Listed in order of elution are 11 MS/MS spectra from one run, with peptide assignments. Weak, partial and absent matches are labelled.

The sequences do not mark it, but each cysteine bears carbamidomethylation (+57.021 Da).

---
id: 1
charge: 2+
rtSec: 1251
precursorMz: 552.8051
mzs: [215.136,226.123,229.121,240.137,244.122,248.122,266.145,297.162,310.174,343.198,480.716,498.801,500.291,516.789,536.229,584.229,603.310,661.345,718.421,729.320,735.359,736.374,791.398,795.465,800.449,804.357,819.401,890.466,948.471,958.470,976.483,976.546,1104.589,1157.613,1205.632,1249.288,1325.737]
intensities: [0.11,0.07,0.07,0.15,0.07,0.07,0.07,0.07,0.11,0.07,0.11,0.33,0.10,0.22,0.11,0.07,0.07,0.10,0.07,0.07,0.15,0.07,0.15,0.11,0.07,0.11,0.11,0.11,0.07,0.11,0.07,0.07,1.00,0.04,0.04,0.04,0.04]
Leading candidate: none found

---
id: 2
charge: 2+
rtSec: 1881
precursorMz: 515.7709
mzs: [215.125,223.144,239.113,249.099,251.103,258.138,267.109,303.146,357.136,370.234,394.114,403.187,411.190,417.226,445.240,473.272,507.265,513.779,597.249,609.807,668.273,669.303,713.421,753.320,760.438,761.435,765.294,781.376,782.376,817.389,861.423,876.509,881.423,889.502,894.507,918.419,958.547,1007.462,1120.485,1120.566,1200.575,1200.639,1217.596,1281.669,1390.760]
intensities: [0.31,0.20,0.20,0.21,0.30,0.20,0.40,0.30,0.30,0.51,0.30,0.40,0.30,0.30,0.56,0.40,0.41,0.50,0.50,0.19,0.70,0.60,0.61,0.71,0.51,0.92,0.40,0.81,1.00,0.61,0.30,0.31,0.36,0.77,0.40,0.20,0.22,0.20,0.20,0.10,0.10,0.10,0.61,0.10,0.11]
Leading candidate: none found

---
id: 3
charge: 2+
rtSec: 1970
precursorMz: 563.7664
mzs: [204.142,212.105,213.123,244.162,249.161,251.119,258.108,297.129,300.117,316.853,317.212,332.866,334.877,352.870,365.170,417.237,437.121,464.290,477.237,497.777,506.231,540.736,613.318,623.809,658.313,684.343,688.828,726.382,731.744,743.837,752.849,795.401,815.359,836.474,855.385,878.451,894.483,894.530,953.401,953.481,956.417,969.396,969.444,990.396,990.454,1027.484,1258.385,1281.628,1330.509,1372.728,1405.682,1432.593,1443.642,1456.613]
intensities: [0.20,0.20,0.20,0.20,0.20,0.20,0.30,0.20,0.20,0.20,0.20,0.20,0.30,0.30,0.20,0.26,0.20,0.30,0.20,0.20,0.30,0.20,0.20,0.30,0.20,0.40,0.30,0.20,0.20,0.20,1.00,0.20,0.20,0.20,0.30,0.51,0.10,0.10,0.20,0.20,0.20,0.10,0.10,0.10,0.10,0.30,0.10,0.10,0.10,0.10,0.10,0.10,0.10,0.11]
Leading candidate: unassigned

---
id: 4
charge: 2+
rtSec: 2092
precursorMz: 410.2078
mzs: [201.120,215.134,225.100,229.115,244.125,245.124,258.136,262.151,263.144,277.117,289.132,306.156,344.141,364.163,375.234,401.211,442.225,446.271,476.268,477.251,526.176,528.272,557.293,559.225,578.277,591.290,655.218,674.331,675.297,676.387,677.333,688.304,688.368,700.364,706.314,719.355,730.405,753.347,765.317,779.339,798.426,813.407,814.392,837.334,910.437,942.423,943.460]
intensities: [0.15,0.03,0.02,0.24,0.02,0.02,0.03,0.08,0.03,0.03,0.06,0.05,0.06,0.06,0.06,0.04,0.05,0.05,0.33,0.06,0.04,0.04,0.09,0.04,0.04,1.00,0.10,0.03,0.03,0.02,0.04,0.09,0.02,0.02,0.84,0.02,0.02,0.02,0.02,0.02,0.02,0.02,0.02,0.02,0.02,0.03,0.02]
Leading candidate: LDDDITK
Conf.: very low
Also possible: none in contention
Annotated peaks: 201.120 (a(2)), 229.115 (b(2)), 344.141 (b(3)), 476.268 (y(4)), 591.290 (y(5)), 688.304 (y(6)-18), 706.314 (y(6))

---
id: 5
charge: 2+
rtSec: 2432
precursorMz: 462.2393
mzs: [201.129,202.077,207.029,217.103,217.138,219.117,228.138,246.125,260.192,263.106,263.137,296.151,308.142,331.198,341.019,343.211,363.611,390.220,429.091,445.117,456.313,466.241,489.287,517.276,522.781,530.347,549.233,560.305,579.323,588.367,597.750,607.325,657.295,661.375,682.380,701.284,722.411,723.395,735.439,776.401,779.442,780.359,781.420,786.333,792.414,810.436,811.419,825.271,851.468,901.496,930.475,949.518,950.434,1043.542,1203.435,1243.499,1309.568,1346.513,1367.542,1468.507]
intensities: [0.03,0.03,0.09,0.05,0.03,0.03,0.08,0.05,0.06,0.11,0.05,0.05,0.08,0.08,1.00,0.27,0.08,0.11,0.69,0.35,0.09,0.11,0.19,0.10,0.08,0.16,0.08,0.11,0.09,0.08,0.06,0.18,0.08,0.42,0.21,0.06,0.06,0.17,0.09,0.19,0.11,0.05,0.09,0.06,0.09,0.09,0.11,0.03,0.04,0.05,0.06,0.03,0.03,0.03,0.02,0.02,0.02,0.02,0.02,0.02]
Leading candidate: none found

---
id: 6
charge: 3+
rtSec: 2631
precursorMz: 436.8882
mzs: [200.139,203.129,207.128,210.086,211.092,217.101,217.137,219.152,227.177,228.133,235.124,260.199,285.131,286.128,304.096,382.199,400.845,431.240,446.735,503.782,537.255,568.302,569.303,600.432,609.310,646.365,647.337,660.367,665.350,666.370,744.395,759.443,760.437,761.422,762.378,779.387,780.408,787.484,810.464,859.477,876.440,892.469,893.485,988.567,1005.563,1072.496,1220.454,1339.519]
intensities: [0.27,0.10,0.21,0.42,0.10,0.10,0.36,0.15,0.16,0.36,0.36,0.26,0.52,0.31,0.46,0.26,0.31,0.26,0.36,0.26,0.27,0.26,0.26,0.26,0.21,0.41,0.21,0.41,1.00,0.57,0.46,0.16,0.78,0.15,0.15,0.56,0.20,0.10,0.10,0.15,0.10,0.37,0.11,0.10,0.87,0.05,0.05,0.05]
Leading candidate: no reliable match

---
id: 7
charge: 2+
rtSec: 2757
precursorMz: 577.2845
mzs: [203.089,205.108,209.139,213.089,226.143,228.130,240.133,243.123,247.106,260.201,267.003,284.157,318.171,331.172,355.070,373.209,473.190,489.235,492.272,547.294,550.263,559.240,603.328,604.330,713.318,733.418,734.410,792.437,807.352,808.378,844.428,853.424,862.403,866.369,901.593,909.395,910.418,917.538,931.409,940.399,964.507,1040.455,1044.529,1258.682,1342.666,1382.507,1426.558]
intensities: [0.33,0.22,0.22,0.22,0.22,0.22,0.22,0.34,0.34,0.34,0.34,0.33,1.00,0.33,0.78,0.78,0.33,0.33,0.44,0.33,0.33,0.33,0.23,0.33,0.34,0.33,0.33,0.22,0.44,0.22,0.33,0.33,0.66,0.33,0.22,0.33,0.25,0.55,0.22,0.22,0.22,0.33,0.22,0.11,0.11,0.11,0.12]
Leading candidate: no reliable match

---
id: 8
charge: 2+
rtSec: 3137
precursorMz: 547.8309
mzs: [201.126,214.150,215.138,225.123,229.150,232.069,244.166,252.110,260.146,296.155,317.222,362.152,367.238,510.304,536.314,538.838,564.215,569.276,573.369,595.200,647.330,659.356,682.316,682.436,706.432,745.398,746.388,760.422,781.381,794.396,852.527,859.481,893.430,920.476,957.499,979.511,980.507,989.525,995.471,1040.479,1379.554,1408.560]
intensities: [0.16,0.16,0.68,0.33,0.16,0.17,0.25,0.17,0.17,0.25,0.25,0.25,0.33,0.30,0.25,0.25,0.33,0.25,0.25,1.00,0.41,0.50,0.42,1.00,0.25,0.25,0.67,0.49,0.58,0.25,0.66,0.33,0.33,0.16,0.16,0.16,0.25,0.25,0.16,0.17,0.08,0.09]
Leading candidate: not identified

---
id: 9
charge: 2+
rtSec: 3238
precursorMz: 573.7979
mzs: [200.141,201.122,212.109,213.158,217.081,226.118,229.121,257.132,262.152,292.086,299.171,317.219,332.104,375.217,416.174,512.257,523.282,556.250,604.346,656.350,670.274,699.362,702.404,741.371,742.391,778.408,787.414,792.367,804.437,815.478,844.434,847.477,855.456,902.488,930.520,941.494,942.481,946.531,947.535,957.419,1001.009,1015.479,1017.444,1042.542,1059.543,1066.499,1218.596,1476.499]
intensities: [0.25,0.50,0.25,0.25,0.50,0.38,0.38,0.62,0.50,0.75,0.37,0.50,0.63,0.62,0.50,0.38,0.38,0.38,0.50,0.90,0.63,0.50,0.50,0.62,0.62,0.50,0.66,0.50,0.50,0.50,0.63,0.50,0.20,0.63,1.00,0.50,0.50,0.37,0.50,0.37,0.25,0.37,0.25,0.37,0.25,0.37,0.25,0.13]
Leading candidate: SEDLDVLIDK
Conf.: medium
Also possible: none in contention
Annotated peaks: 217.081 (b(2)), 332.104 (b(3)), 375.217 (y(3)), 702.404 (y(6)), 815.478 (y(7)), 930.520 (y(8)), 1042.542 (y(9)-17), 1059.543 (y(9))

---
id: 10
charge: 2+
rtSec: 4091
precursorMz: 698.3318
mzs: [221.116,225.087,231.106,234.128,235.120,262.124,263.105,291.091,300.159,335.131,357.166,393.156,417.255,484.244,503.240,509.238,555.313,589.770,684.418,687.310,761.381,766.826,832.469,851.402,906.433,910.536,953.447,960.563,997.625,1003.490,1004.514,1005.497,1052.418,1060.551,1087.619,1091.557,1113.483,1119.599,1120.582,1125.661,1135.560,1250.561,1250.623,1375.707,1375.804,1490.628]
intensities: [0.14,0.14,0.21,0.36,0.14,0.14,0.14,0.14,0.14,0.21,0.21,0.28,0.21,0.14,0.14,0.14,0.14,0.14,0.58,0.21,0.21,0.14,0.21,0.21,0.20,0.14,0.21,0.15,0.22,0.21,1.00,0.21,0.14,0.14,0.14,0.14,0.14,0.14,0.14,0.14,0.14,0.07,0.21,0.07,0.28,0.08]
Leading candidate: not identified

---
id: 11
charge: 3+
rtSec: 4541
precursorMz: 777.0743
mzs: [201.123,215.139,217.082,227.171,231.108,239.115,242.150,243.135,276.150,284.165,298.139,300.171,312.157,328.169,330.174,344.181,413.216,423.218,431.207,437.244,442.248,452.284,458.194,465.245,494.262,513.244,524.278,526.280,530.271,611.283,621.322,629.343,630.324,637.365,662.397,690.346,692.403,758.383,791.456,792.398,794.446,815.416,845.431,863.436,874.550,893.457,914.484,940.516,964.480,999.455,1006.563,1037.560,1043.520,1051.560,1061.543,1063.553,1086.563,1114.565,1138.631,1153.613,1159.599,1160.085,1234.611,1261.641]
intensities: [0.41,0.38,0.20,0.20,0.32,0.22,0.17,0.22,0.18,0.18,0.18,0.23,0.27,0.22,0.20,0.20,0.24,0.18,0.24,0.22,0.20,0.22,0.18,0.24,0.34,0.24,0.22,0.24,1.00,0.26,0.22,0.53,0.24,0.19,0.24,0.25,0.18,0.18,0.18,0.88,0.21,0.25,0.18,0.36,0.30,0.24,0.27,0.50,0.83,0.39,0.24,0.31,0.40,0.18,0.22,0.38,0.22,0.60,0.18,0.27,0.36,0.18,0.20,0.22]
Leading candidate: AVLDREMVEAFQFTVVAFEK
Conf.: fairly high
Also possible: none in contention
Error: +8.0 ppm
Matched intensity: 20%
Bonds covered: 10 of 19
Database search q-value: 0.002
Order not fixed by the main ion series: A1-M7, F13-T14, E19-K20
Annotated peaks: 276.150 (y(2)), 423.218 (y(3)), 494.262 (y(4)), 526.280 (y(9)-17^2+), 692.403 (y(6)), 815.416 (b(7)), 914.484 (b(8)), 940.516 (y(8)), 1043.520 (b(9)), 1051.560 (y(9)-17), 1086.563 (a(10)), 1114.565 (b(10)), 1261.641 (b(11))
Looks chimeric with: VITAEFPTFFLVTAYVPNSGR (3+, m/z 777.08): 530.271 (y(5)), 629.343 (y(6)), 792.398 (y(7)), 863.436 (y(8)), 1063.553 (y(10))

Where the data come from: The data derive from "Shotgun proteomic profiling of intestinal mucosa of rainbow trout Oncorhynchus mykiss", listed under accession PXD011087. Origin (species): Oncorhynchus mykiss. Sample conditions: material: posterior intestinal mucosa; treatment: mock exposure (sterile tryptic soya broth); time: 3 days post exposure; extract: FASP tryptic digest. Digest: trypsin. The spectra were recorded on TripleTOF 5600.